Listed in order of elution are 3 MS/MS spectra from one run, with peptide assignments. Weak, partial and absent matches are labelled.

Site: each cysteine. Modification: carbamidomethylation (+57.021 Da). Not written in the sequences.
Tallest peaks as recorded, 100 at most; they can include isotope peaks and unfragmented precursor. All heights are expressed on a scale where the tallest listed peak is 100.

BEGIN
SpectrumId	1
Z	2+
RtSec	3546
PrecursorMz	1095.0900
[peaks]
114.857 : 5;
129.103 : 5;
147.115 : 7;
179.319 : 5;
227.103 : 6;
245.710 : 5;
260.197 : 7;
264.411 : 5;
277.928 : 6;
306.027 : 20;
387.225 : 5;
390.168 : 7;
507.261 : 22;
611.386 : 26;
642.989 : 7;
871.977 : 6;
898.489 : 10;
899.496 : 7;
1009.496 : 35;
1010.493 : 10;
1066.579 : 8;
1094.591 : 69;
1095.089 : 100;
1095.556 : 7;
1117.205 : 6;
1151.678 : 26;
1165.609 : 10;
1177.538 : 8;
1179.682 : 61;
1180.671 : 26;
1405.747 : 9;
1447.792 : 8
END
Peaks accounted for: 1095.09 [precursor++ isotope] | 1094.59 [precursor++] | 1179.68 [b11] | 1009.50 [y8] | 1151.68 [a11] | 611.39 [b5] | 507.26 [y4] | 1010.49 [y8 isotope] | 898.49 [b8] | 1405.75 [b13] | 1066.58 [b10] | 899.50 [b8 isotope] | 390.17 [internal-PEY] | 260.20 [y2] | 147.12 [y1] | 227.10 [internal-EP] | 129.10 [y1-H2O]
Rank 1: RILIDTGEPAIPEYISCLK selected as M+1
How sure: 90%
Other possibilities: none
Chemical formula: C98H162N24O30S; Share of listed intensity explained: 76%; Cleavages seen: 8 of 18; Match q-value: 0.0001; Protein: Endoribonuclease LACTB2 (LACTB2, Q53H82); Organism: Homo sapiens

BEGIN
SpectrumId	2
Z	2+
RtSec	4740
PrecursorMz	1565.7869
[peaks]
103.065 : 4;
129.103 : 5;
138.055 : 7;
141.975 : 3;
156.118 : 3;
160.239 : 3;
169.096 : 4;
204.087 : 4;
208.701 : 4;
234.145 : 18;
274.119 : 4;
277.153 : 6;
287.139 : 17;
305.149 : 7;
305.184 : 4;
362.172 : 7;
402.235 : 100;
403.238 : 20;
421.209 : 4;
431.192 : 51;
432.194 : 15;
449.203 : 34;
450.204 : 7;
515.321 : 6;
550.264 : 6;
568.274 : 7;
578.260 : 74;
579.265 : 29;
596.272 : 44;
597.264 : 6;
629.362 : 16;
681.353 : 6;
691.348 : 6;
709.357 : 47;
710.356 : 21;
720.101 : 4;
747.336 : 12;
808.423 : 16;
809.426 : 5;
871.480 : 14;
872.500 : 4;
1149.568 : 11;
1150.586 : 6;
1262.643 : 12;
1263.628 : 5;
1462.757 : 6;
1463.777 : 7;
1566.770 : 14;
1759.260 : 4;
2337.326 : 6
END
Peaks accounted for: 402.24 [y4] | 578.26 [b5-H2O] | 431.19 [b4-H2O] | 709.36 [b6] | 596.27 [b5] | 449.20 [b4] | 579.27 [b5-H2O isotope] | 710.36 [b6 isotope] | 403.24 [y4 isotope] | 234.15 [y2] | 287.14 [b2-H2O] | 808.42 [b7] | 629.36 [y6] | 432.19 [b4-H2O isotope] | 871.48 [y8] | 1149.57 [y10] | 362.17 [b3] | 450.20 [b4 isotope] | 568.27 [a5] | 305.15 [b2] | 515.32 [y5] | 277.15 [a2] | 691.35 [b6-H2O] | 809.43 [b7 isotope] | 129.10 [y1-H2O] | 169.10 [internal-PA] | 305.18 [y3] | 421.21 [a4]
Rank 1: (+42.01)-VYGSFLVNPESGYNVSLLYDLENLPASK
How sure: 90%
Other possibilities: none
Chemical formula: C144H216N32O46; Precursor error: +1.5 ppm; Share of listed intensity explained: 82%; Cleavages seen: 13 of 27; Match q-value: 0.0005; Protein: Actin-related protein 2/3 complex subunit 2 (ARPC2, O15144); Organism: Homo sapiens

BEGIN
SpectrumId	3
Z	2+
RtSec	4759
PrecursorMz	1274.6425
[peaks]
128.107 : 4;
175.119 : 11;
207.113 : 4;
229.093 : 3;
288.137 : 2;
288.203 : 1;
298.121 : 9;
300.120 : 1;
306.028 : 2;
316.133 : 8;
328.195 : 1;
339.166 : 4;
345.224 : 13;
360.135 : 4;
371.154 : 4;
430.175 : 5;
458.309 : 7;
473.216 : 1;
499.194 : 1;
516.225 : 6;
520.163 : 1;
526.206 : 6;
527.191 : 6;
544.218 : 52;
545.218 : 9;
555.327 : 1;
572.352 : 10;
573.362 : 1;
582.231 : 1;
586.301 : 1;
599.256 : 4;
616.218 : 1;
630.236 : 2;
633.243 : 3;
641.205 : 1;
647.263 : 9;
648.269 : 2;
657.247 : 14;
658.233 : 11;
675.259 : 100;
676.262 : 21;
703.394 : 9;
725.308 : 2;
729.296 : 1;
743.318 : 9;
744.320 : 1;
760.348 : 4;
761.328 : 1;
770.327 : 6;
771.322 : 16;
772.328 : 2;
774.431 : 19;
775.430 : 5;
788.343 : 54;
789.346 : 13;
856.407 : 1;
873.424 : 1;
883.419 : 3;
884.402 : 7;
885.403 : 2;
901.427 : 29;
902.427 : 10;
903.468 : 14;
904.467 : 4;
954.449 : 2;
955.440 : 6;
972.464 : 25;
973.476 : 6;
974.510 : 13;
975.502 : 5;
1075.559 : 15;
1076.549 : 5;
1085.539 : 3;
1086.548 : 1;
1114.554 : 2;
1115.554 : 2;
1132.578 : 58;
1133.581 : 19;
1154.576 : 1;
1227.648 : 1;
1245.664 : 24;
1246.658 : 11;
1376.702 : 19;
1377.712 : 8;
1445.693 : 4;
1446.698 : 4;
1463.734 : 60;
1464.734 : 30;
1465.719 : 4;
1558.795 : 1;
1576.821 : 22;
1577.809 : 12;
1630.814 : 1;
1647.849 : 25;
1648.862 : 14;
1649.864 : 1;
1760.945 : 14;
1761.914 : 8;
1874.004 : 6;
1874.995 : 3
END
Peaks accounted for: 675.26 [b5] | 1463.73 [y14] | 1132.58 [y11] | 788.34 [b6] | 544.22 [b4] | 1464.73 [y14 isotope] | 901.43 [b7] | 972.46 [b8] | 1647.85 [y16] | 1245.66 [y12] | 1576.82 [y15] | 676.26 [b5 isotope] | 1133.58 [y11 isotope] | 774.43 [y7] | 1376.70 [y13] | 771.32 [b6-NH3] | 1075.56 [y10] | 903.47 [y8] | 1648.86 [y16 isotope] | 1760.95 [y17] | 657.25 [b5-H2O] | 974.51 [y9] | 345.22 [y3] | 789.35 [b6 isotope] | 1246.66 [y12 isotope] | 658.23 [b5-NH3] | 175.12 [y1] | 572.35 [y5] | 902.43 [b7 isotope] | 703.39 [y6] | 545.22 [b4 isotope] | 647.26 [a5] | 298.12 [b2-H2O] | 1377.71 [y13 isotope] | 316.13 [b2] | 458.31 [y4] | 884.40 [b7-NH3] | 770.33 [b6-H2O] | 526.21 [b4-H2O] | 516.23 [a4] | 973.48 [b8 isotope] | 955.44 [b8-NH3] | 527.19 [b4-NH3] | 1874.00 [y18] | 775.43 [y7 isotope] | 430.18 [b3] | 128.11 [a1] | 360.14 [internal-NNM] | 904.47 [y8 isotope] | 760.35 [a6] | 883.42 [b7-H2O] | 229.09 [internal-NN] | 1875.00 [y18 isotope] | 1085.54 [b9] | 288.14 [a2] | 885.40 [b7-NH3 isotope] | 772.33 [b6-NH3 isotope] | 954.45 [b8-H2O] | 648.27 [a5 isotope] | 520.16 [internal-CNNM] | 555.33 [y5-NH3] | 328.20 [y3-NH3] | 1086.55 [b9 isotope] | 1649.86 [y16 2nd isotope] | 1630.81 [y16-NH3] | 288.20 [y2] | 1558.80 [y15-H2O] | 1227.65 [y12-H2O] | 1154.58 [b10-H2O] | 473.22 [internal-NNML]
Rank 1: (+42.01)-ICNNMLLAISMIGTAEAMNLGIR
How sure: 60%
Other possibilities: none

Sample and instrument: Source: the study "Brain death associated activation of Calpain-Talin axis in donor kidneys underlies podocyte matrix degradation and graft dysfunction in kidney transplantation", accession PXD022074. The origin of the sample is Homo sapiens. Sample conditions: run type: fraction series; material: kidney cortex biopsy, pooled; fraction: gel slice 17. The protease here was trypsin. Instrument used: Q Exactive HF.